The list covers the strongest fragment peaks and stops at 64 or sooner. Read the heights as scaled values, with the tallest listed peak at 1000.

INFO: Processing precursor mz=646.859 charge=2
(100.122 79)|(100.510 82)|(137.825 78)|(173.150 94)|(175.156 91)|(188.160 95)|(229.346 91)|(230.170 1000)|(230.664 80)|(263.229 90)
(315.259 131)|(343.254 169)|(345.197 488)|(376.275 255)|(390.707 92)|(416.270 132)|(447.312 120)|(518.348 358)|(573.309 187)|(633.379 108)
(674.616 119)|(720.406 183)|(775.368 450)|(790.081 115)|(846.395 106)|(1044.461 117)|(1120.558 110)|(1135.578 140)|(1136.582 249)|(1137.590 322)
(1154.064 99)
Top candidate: (tmt)-DVESDAAK(tmt), high
Modifications: a TMT 6/10/11-plex tag on the N-terminus and a TMT 6/10/11-plex tag on K8 | Monoisotopic mass: 1291.7025 Da | Matched intensity: 58% | Backbone bonds with an ion: 6 of 7 | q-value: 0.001 | Protein match: Protein disulfide-isomerase (P4HB, P21195) | Protein positions: 164-171 | Stretches of unproven order: V2-E3
Peak labels: 376.275 -> y1, 447.312 -> y2, 518.348 -> y3, 633.379 -> y4, 720.406 -> y5, 345.197 -> b1, 573.309 -> b3, 775.368 -> b5, 846.395 -> b6, 416.270 -> a2, 230.170 -> intact tag

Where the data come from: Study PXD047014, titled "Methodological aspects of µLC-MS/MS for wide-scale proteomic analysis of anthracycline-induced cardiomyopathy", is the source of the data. The biological source of the sample is Oryctolagus cuniculus. Sample conditions: strain: New Zealand White; material: left ventricular myocardium; tmt channels: daunorubicin-treated and saline control, 3 animals each. Protein cleavage by trypsin. Peptides were fragmented with HCD and the spectra were recorded on Q Exactive.